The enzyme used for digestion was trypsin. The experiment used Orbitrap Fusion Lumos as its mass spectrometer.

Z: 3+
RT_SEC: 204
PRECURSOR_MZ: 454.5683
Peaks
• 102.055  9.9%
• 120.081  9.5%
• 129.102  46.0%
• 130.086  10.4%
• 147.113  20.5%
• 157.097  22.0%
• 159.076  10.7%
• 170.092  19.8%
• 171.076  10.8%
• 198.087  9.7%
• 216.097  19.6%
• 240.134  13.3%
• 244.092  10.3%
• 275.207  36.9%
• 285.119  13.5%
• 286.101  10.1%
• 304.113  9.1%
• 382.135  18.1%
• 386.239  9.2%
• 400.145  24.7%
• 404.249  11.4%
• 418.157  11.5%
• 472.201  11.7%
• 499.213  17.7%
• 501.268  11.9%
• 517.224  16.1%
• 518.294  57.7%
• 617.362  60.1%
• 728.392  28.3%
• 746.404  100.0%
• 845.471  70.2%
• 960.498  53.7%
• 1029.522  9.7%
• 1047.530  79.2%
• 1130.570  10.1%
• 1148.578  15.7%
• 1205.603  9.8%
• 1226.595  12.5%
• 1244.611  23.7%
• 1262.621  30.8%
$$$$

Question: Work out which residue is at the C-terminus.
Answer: That is lysine (K).

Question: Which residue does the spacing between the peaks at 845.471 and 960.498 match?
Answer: The difference is 115.027, which corresponds to aspartate (D), residue mass 115.027.

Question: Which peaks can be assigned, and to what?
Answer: 147.113: y1 +K, 275.207: y2 +K, 404.249: y3 +E, 518.294: y4 +N, 617.362: y5 +V, 746.404: y6 +E, 845.471: y7 +V, 960.498: y8 +D, 1047.530: y9 +S, 1148.578: y10 +T, 1205.603: y11 +G, 1262.621: y12 +G, 157.097: b2 +VG, 517.224: b6, 130.086: y1-NH3, 386.239: y3-H2O, 501.268: y4-NH3, 728.392: y6-H2O, 1029.522: y9-H2O, 1130.570: y10-H2O, 1244.611: y12-H2O, 499.213: b6-H2O, 129.102: a2, 159.076: internal GT, 198.087: internal GGT-H2O, 216.097: internal GGT, 244.092: internal NE, 286.101: internal TSD-H2O, 304.113: internal TSD, 472.201: internal EVNE, 102.055: immonium E

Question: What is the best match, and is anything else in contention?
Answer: VGGTSDVEVNEKK
Certainty: almost certain